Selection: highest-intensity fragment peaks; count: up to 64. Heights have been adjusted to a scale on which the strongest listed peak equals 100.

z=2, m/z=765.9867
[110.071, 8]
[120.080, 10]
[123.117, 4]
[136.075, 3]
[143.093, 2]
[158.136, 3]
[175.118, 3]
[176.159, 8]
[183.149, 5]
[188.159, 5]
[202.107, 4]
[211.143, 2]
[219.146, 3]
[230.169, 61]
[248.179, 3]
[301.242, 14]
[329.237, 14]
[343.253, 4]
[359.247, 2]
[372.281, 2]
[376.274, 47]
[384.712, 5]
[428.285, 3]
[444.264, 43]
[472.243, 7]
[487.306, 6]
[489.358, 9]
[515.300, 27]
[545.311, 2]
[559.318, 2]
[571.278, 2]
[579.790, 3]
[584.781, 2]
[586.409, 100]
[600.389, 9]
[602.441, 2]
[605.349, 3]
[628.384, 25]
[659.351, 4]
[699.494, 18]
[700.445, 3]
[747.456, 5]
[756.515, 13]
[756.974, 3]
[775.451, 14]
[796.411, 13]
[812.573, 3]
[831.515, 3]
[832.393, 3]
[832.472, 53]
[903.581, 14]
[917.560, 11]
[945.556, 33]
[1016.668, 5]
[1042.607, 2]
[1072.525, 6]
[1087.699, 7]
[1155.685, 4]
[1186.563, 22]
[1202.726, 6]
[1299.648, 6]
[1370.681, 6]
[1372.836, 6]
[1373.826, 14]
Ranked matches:
1) [TMT6plex]-VDALFGIPIK[TMT6plex] (0.99)
Elemental formula: C68[13C]8H125N13[15N]2O17; Monoisotopic mass: 1529.9587 Da; Matched intensity: 77%; Bond coverage: 9 of 9; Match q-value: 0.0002; Protein: non-specific serine/threonine protein kinase (NEMVEDRAFT_v1g121980, A7SKU3); Position in protein: 381-390; Organism: Nematostella vectensis; Neutral mass: 1529.959 Da; Order not fixed by the main ion series: none
Identified fragments:
imm(F): 120.080
int IP-CO: 183.149
int IP: 211.143
cleaved tag: 230.169
a1: 301.242
b1: 329.237
y1-NH3: 359.247
y1: 376.274
b2: 444.264
a3: 487.306
y2: 489.358
b3: 515.300
y3: 586.409
a4: 600.389
b4: 628.384
y4: 699.494
a5: 747.456
y5: 756.515
precursor-H2O^2+: 756.974
b5: 775.451
b6: 832.472
y6: 903.581
a7: 917.560
b7: 945.556
y7: 1016.668
b8: 1042.607
y8: 1087.699
b9: 1155.685
y9: 1202.726

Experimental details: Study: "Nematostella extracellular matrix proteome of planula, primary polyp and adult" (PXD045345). Taxon: Nematostella vectensis. The sample: material: decellularized mesoglea (extracellular matrix). The peptides result from digestion with trypsin. Instrument = Q Exactive.